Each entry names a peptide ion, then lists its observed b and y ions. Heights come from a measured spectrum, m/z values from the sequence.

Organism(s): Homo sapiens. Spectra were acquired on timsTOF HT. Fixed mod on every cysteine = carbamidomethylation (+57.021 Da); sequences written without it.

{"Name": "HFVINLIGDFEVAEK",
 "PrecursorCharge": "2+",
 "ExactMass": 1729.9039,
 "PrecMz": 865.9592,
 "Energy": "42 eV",
 "peakList": [[276.1554,24.9,"y2"],[285.1346,100.0,"b2"],[347.1925,29.3,"y3"],[384.2030,71.1,"b3"],[446.2609,51.8,"y4"],[497.2871,24.1,"b4"],[575.3035,18.1,"y5"],[611.3300,65.0,"b5"],[722.3719,41.0,"y6"],[724.4141,49.8,"b6"],[837.3989,20.1,"y7"],[837.4981,52.6,"b7"],[894.4203,47.4,"y8"],[894.5196,18.9,"b8"],[1007.5044,19.7,"y9"],[1009.5466,32.5,"b9"],[1120.5885,21.3,"y10"],[1156.6150,11.6,"b10"],[1234.6313,41.0,"y11"],[1285.6576,16.1,"b11"],[1347.7155,13.3,"y12"],[1384.7260,20.1,"b12"],[1446.7838,24.5,"y13"],[1455.7631,13.3,"b13"],[1584.8057,14.1,"b14"]]}

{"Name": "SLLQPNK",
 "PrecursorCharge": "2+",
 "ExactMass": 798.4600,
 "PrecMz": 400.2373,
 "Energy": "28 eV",
 "peakList": [[261.1557,34.6,"y2"],[358.2085,100.0,"y3"],[442.2660,26.8,"b4"],[486.2671,27.9,"y4"],[599.3511,55.9,"y5"]]}

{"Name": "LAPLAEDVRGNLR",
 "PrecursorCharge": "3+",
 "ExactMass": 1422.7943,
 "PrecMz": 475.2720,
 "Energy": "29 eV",
 "peakList": [[288.2030,22.7,"y2"],[357.7221,100.0,"y6²⁺"],[459.2674,38.9,"y4"],[515.2755,41.9,"y9²⁺"],[571.8174,41.9,"y10²⁺"],[620.3439,64.2,"y11²⁺"]]}

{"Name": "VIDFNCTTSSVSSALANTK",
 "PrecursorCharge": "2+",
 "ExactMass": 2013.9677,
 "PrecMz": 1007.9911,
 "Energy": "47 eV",
 "peakList": [[328.1867,80.5,"b3"],[362.2034,100.0,"y3"],[433.2405,54.9,"y4"],[475.2551,34.6,"b4"],[546.3246,30.8,"y5"],[589.2980,26.3,"b5"],[617.3617,39.1,"y6"],[704.3937,46.6,"y7"],[749.3287,51.9,"b6"],[791.4258,74.4,"y8"],[850.3763,18.8,"b7"],[890.4942,21.1,"y9"],[977.5262,33.1,"y10"],[1064.5582,39.1,"y11"],[1165.6060,21.8,"y12"],[1266.6536,30.1,"y13"],[1540.7272,71.4,"y15"]]}

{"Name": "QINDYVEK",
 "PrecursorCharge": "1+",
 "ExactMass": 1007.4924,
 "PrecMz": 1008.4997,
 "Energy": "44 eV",
 "peakList": [[375.2238,100.0,"y3"],[471.2198,29.4,"b4"],[538.2872,49.7,"y4"],[634.2831,21.7,"b5"],[653.3141,30.8,"y5"],[733.3515,39.9,"b6"],[767.3570,21.7,"y6"],[862.3941,37.1,"b7"],[880.4411,25.9,"y7"]]}

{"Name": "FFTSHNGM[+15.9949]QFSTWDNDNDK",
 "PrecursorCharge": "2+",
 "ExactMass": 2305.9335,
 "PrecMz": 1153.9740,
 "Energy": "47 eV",
 "peakList": [[262.1397,25.1,"y2"],[295.1441,53.3,"b2"],[376.1827,87.7,"y3"],[396.1918,21.5,"b3"],[483.2238,24.6,"b4"],[491.2096,23.1,"y4"],[605.2526,100.0,"y5"],[620.2827,36.4,"b5"],[720.2795,32.3,"y6"],[734.3256,25.1,"b6"],[791.3471,16.9,"b7"],[906.3588,19.0,"y7"],[938.3825,22.6,"b8"],[1007.4065,45.1,"y8"],[1066.4410,14.9,"b9"],[1094.4385,31.8,"y9"],[1213.5095,20.0,"b10"],[1369.5656,15.4,"y11"],[1401.5892,26.7,"b12"],[1516.6010,22.6,"y12"],[1573.6223,20.0,"y13"],[1687.6653,33.3,"y14"]]}

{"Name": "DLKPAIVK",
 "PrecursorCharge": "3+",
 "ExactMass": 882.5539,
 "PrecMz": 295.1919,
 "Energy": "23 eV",
 "peakList": [[246.1812,72.9,"y2"],[359.2653,78.8,"y3"],[430.3024,70.6,"y4"],[454.2660,47.1,"b4"],[525.3031,85.9,"b5"],[527.3552,100.0,"y5"],[655.4501,65.9,"y6"]]}